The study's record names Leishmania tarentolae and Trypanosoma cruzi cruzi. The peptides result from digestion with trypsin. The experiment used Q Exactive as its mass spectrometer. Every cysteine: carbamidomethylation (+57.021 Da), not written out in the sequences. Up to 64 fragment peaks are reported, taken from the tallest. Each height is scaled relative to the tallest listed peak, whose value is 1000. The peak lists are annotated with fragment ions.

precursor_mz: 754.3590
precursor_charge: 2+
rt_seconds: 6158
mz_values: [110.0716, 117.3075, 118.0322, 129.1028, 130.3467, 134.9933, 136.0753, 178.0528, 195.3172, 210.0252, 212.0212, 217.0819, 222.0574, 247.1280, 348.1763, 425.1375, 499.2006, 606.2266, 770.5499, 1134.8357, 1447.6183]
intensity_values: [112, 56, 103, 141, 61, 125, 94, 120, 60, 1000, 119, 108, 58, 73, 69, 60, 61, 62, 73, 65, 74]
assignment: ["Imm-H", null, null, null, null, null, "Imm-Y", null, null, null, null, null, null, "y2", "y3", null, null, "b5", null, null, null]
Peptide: YM(ox)THGLGEVGVTDI
Confidence in the match: 0.60
Alternative assignments: another sequence or form (prob. 0.40)
Measured neutral mass: 1506.703 Da